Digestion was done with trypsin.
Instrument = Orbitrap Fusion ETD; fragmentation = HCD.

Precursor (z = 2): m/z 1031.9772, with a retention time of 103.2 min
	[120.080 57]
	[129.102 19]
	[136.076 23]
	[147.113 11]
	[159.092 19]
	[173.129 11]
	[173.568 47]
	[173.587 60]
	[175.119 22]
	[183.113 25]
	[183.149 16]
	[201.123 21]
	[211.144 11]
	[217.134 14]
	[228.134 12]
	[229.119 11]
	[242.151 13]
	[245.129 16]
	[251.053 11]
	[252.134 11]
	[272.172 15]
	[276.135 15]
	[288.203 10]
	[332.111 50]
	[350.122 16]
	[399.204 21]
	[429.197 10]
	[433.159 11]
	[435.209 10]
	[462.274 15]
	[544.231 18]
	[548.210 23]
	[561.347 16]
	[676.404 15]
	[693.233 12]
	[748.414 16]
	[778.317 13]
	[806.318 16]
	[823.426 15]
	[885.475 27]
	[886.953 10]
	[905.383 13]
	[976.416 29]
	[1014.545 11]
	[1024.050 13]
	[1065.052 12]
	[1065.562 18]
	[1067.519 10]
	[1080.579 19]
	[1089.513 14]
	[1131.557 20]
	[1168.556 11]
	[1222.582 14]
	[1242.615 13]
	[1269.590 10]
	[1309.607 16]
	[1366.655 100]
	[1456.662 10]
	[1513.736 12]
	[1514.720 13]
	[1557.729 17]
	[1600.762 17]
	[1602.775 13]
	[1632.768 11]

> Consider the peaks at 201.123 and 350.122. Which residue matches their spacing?
Subtraction gives 148.999, which matches the residue mass of cysteine (C) with methylthio (MMTS) blocking (148.997).

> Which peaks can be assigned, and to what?
147.113 [y1], 462.274 [y4], 561.347 [y5], 823.426 [y7], 1067.519 [y9], 1168.556 [y10], 1269.590 [y11], 1366.655 [y12], 1513.736 [y13], 1600.762 [y14], 201.123 [b2], 350.122 [b3], 129.102 [y1-H2O], 183.113 [b2-H2O], 332.111 [b3-H2O], 173.129 [a2], 429.197 [PTTE internal], 544.231 [PTTED internal], 120.080 [imm(F)]

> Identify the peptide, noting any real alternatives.
VTC[+45.9877]ISFPTTEDC[+45.9877]IVAIMK
How sure: confident
Other possibilities: none in contention